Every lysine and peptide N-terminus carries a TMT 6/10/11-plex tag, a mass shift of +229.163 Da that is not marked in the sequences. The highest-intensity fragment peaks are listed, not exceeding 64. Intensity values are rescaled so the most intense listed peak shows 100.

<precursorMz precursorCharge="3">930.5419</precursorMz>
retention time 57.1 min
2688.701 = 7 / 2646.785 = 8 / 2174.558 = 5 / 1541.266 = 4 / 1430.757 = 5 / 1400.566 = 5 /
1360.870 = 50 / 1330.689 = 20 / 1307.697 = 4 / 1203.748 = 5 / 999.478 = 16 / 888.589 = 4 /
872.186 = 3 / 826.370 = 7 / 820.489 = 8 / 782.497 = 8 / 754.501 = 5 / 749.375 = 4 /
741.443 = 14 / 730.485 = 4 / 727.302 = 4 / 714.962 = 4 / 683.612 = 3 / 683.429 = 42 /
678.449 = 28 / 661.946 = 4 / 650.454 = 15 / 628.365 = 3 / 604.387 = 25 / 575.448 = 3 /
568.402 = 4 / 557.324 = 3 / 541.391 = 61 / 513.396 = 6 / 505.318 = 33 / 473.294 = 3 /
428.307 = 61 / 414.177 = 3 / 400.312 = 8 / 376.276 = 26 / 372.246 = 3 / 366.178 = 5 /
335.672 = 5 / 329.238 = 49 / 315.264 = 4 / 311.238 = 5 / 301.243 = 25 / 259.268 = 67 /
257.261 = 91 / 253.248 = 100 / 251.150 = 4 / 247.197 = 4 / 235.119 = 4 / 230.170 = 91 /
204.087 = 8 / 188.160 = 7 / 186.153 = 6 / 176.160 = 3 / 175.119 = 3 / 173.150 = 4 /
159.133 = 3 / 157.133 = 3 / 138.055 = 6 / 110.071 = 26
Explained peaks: y1 +K at 376.276; y2 +E at 505.318; y3 +V at 604.387; y4 +H at 741.443; y9 at 1330.689; b1 +V at 329.238; b2 +V at 428.307; b3 +L at 541.391; b4 +H at 678.449; b6 +PI at 888.589; b8 +KD at 1360.870; a1 at 301.243; a2 at 400.312; a3 at 513.396; a4 at 650.454; int(HP) at 235.119; int(LH) at 251.150; int(EHV) at 366.178; int(FEH) at 414.177; int(KD) at 473.294; int(PIK) at 568.402; int(PIKD) at 683.429; int(PSEFEH) at 727.302; int(PIKDV) at 782.497; imm(H) at 110.071; cleaved tag at 230.170
Rank 1: VVLHPIKDVPSEFEHVEK
Estimated probability: 0.99
Monoisotopic mass: 2788.6096 Da
Precursor mass error: -2.0 ppm
Bonds covered: 11 of 17
Observed mass: 2788.604 Da
Order taken from the database: P5-I6, K7-D8, P10-E14

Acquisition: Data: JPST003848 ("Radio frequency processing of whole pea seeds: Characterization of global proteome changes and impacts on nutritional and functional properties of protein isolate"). The sample originates from Lathyrus oleraceus subsp. oleraceus. Sample conditions: material: seed protein isolate. Digestion of the proteins employed trypsin. MS/MS acquired on Q Exactive.